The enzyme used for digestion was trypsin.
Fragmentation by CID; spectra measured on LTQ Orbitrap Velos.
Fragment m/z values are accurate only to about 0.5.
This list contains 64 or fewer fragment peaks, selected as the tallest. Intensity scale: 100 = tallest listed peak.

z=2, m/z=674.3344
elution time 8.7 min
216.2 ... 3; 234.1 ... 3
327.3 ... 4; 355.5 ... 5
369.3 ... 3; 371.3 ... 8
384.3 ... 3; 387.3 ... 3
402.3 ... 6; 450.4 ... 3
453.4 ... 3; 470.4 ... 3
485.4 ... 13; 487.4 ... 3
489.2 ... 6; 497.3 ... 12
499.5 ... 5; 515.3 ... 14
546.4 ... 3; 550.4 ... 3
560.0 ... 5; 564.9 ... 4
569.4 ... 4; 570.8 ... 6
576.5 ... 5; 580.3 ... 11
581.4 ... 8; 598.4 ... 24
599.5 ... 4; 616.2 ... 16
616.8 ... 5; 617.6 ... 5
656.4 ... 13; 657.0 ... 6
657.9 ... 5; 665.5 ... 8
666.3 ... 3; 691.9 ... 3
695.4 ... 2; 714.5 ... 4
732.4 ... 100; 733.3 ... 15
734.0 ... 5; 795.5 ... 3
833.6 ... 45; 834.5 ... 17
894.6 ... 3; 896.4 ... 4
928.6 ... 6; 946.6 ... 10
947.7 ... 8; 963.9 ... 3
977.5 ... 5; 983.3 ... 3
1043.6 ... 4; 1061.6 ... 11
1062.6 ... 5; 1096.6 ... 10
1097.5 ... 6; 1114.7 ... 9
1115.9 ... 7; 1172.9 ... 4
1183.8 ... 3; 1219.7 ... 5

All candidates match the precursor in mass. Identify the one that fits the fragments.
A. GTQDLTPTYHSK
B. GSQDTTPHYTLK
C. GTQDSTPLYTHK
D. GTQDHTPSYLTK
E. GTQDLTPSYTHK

Selected: A, GTQDLTPTYHSK.

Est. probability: 0.99
Marked peaks:
y2-H2O: 216.2
y2: 234.1
y3: 371.3
b4-H2O: 384.3
b4: 402.3
a5: 487.4
b5-H2O: 497.3
b5: 515.3
b6-H2O: 598.4
p-H2O++: 665.5
b7-H2O: 695.4
y6-H2O: 714.5
y6: 732.4
y6 13C: 733.3
y7: 833.6
y7 13C: 834.5
y8-H2O: 928.6
y8: 946.6
y8 13C: 947.7
b9: 977.5
y9-H2O: 1043.6
y9: 1061.6
y9 13C: 1062.6
b10-H2O: 1096.6
b10: 1114.7
b10 13C: 1115.9